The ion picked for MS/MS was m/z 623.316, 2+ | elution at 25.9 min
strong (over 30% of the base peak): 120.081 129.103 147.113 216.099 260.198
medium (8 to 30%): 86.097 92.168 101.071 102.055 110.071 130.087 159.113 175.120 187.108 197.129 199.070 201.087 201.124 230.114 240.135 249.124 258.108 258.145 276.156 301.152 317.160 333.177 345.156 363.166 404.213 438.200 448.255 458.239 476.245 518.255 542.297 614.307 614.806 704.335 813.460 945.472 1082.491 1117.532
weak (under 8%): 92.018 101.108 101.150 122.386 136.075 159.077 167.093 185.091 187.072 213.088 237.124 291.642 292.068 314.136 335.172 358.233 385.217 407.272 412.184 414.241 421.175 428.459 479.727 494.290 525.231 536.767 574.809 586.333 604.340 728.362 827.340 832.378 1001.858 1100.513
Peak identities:
  147.113 y1+ +K
  276.156 y2+ +E
  333.177 y3+ +G
  404.213 y4+ +A
  518.255 y5+ +N
  704.335 y6+ +W
  945.472 y8+ +LQ
  1117.532 y10+ +GD
  301.152 b3+ +KGD
  414.241 b4+ +L
  542.297 b5+ +Q
  728.362 b6+ +W
  129.103 y1-H2O+
  130.087 y1-NH3+
  258.145 y2-H2O+
  1100.513 y10-NH3+
  1082.491 b10-NH3+
  101.108 a1+
  614.307 prec-H2O++
  614.806 prec-NH3++
  258.108 int AGE
  86.097 immonium L/I
  101.071 immonium Q
  102.055 immonium E
Match: KGDLQWNAGEK 0.99
Molecular formula: C54H84N16O18
Calculated monoisotopic mass: 1244.6149 Da
Intensity explained: 48%
Backbone bonds with an ion: 9 of 10
From protein: Clathrin coat assembly protein AP180 (Snap91, Q61548)
Protein's organism: Mus musculus
Order taken from the database: G2-D3

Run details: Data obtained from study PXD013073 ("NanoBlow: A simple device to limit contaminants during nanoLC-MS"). Taxonomy: Mus musculus. The sample: material: brain tryptic digest; dose: 100 ng peptide injected. Cleaved with trypsin. Run on Q Exactive, fragmented with HCD.